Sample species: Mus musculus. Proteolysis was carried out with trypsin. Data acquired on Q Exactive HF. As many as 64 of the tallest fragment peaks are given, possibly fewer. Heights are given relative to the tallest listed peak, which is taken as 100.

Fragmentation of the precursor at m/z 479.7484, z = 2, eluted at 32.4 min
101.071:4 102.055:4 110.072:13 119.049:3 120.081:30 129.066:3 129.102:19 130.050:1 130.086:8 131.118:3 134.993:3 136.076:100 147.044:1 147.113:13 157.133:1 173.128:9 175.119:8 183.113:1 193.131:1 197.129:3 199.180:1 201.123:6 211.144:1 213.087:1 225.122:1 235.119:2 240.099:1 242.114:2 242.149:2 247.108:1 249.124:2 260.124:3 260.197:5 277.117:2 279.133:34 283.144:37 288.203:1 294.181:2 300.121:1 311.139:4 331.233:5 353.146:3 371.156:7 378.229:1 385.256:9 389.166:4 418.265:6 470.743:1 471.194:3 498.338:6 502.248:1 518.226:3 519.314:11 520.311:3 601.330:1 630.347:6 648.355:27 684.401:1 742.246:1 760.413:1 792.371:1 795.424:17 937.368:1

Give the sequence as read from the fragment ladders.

Charge 2+ and m/z 479.7484 put the neutral mass of the precursor at 957.482 Da.

y ladder, starting at 19.018 for water plus a proton, read from the C-terminus:
y1 147.113: +128.095 = K
y2 260.197: +113.084 = L/I
y3 331.233: +71.036 = A
y4 418.265: +87.032 = S
y5 519.314: +101.049 = T
y6 648.355: +129.041 = E
y7 795.424: +147.069 = F
From the last y ion to the whole peptide (MH+): 163.07 = Y

The match is YFETSALK (calculated mass 957.481 Da). The ladders do not distinguish L from I.

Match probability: 0.99
Fragment annotation:
imm Y 136.076
a2 283.144
imm F 120.081
y6 648.355
y1-18 129.102
y7 795.424
y1 147.113
y5 519.314
y1-17 130.086
y6-18 630.347
y4-17^2 201.123
y4 418.265
y2 260.197
y3 331.233
imm E 102.055
int(ETSA) 389.166
b2 311.139
int(TSA) 260.124
int(TSA-18) 242.114
int(FE-28) 249.124
int(FE) 277.117
precursor-18^2 470.743